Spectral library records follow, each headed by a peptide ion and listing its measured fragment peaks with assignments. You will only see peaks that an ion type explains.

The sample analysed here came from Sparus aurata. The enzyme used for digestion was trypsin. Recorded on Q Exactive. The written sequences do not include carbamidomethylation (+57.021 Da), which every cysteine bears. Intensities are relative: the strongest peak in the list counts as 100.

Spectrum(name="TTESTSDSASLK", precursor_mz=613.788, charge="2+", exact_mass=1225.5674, moz=np.array([86.097, 102.056, 130.087, 147.113, 159.077, 175.108, 185.093, 189.087, 203.103, 213.088, 231.097, 314.136, 505.299, 604.785, 620.325, 707.355, 808.402, 895.439, 1006.464, 1024.482]), ab=np.array([29, 34, 72, 22, 15, 100, 83, 11, 94, 11, 15, 28, 27, 11, 18, 29, 37, 78, 19, 75]), annotation=["L/I immonium", "E immonium", "y1-NH3", "y1", "int(SA)", "a2", "b2-H2O", "int(ST)", "b2", "int(TE-H2O)", "int(TE)", "b3-H2O", "y5", "parent-H2O^2", "y6", "y7", "y8", "y9", "y10-H2O", "y10"])
Certainty: highly likely, 90%